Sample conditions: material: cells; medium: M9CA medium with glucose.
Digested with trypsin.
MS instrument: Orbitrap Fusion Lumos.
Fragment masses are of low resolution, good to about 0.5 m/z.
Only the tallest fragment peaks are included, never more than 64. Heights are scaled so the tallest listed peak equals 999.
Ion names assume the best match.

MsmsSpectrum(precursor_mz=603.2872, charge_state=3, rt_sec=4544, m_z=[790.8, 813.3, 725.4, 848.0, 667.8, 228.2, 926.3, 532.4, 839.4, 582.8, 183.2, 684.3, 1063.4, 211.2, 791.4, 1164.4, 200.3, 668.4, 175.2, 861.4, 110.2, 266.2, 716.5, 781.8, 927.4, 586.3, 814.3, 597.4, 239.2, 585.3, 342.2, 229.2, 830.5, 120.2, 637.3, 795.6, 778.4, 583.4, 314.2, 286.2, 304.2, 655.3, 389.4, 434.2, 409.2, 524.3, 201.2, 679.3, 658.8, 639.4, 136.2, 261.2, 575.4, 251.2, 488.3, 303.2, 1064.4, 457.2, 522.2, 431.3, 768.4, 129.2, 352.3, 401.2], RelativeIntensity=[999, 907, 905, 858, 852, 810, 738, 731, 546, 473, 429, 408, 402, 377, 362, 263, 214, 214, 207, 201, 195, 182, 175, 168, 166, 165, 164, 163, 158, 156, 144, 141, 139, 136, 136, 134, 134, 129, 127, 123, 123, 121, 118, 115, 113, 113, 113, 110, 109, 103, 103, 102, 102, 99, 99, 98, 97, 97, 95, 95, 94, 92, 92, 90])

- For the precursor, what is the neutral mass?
  First m/z − 1.00728, then × 3: 1806.840 Da.

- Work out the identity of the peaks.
  H immonium (110.2), Y immonium (136.2), y1 (175.2), a2 (200.3), b2 (228.2), y2-NH3 (286.2), y2 (303.2), b3-NH3 (342.2), y3 (434.2), b4-NH3 (457.2), y8(2+) (532.4), y9(2+) (582.8), y10(2+) (639.4), y11(2+) (667.8), y5 (684.3), y12(2+) (725.4), y13(2+) (790.8), y6 (813.3), y6 isotope (814.3), y14(2+) (848.0), y7 (926.3), y7 isotope (927.4), y8 (1063.4), y8 isotope (1064.4), y9 (1164.4)

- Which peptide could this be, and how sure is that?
  LNMDGLTHIESYMQR
Posterior probability: 99%

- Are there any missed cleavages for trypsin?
  Missed cleavages: none.

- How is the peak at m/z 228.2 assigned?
  The ion b2 accounts for m/z 228.2: the first 2 residues (LN), charge 1+.

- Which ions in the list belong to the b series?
  b2.

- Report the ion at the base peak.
  m/z: 790.8 | Ion: y13(2+) | Description: the last 13 residues (MDGLTHIESYMQR), charge 2+